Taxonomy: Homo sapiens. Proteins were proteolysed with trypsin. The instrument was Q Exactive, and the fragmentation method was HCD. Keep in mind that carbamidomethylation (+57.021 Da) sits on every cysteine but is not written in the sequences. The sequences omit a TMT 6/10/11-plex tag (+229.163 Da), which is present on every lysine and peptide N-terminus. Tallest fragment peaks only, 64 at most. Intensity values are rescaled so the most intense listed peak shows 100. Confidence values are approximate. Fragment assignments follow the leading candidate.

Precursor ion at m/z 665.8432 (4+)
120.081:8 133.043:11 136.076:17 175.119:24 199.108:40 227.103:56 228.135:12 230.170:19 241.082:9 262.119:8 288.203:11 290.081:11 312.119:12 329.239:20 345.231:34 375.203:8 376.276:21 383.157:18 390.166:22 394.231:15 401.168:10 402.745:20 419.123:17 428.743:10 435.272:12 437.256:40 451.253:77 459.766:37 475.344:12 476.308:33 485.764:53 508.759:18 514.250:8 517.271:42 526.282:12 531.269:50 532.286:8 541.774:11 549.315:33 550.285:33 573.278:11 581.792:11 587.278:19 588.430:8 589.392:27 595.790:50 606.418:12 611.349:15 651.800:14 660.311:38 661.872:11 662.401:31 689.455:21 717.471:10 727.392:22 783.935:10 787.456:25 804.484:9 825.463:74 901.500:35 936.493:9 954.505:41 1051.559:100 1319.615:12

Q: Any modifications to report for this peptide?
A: Yes, list oxidation on M4.

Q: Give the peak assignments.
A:
| m/z | ion |
|---|---|
| 175.119 | y1 +R |
| 288.203 | y2 +I |
| 435.272 | y3 +F |
| 549.315 | y4 +N |
| 662.401 | y5 +L |
| 825.463 | y6 +Y |
| 954.505 | y7 +E |
| 1051.559 | y8 +P |
| 526.282 | y8^2 |
| 329.239 | b1 +V |
| 476.308 | b2 +F |
| 589.392 | b3 +I |
| 532.286 | y4-NH3 |
| 936.493 | y7-H2O |
| 787.456 | b5-CH4SO |
| 901.500 | b6-CH4SO |
| 1319.615 | b9-CH4SO |
| 375.203 | int LNF |
| 390.166 | int PEY |
| 419.123 | int CEE |
| 120.081 | imm F |
| 133.043 | imm C(cam) |
| 136.076 | imm Y |
| 230.170 | whole tag |

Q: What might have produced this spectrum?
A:
1. VFIM(+15.99)DNCEELIPEYLNFIR | 0.90

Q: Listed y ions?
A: y1, y2, y3, y4, y5, y6, y7 and y8.

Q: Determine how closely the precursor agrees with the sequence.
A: With a calculated m/z of 665.8380, the error comes to +7.8 ppm.

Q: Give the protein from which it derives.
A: Heat shock protein HSP 90-alpha (HSP90AA1, P07900), residues 368 to 386.

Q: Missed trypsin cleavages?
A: Missed sites: 0.